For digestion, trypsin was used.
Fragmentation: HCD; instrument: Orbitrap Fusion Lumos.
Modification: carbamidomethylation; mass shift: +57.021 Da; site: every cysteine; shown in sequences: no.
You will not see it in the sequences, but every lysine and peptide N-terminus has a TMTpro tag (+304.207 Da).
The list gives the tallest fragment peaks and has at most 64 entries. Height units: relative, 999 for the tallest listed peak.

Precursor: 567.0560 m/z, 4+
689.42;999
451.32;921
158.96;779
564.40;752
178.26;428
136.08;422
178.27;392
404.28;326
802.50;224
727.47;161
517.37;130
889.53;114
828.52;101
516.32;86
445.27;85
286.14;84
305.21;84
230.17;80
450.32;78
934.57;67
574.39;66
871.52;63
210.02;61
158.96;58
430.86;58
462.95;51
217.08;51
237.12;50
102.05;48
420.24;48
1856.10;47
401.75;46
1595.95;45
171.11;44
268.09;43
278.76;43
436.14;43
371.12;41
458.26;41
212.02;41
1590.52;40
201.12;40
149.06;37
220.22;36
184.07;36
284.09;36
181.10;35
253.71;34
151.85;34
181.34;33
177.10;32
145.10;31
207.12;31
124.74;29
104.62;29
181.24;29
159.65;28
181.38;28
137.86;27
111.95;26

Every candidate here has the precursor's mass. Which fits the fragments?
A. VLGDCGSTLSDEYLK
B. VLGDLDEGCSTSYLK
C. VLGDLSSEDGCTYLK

VLGDLSSEDGCTYLK, option C. Matches among the b and y ions: 7 for A, 8 for B and 10 for C.

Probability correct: 99%
Peak annotations: 451.32 y1, 564.40 y2, 727.47 y3, 828.52 y4, 404.28 b1, 517.37 b2, 574.39 b3, 689.42 b4, 802.50 b5, 889.53 b6, 871.52 b6-H2O, 171.11 int LG, 201.12 int LS, 217.08 int SE, 286.14 int LGD, 102.05 immonium E, 136.08 immonium Y, 305.21 tag ion